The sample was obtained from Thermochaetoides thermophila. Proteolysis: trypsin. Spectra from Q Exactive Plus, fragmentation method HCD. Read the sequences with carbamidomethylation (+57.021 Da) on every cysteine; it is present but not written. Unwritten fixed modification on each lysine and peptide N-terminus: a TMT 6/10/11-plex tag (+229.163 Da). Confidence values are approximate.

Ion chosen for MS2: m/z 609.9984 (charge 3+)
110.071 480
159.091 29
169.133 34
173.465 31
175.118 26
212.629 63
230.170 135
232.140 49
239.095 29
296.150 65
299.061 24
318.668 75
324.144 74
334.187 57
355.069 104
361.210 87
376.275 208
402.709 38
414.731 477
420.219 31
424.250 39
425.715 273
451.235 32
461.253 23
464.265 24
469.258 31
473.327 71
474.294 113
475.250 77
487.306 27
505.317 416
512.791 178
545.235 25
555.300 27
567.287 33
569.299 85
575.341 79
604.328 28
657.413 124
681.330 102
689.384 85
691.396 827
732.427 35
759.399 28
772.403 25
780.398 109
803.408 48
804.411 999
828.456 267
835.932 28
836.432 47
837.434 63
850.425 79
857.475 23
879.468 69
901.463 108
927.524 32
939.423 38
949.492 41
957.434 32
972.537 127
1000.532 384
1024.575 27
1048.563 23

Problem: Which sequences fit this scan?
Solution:
1. MITNDPVHWEK 99%

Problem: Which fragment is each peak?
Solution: 804.411: b5, 691.396: y3, 110.071: immonium H, 414.731: y4(2+), 505.317: y2, 1000.532: b7, 828.456: y4, 376.275: y1, 512.791: y6(2+), 230.170: whole tag, 972.537: a7, 474.294: b2, 901.463: b6, 361.210: b1, 569.299: b8(2+), 689.384: b4, 575.341: b3, 324.144: int(HW), 296.150: int(HW-28), 334.187: int(PVH), 927.524: y5, 159.091: immonium W, 604.328: precursor-17(3+), 1024.575: y6, 487.306: y2-18, 464.265: y5(2+)

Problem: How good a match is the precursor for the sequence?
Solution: The error is -1.2 ppm relative to the theoretical m/z of 609.9991.

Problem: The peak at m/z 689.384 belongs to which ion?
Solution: m/z 689.384 is b4: the first 4 residues (MITN), charge 1+.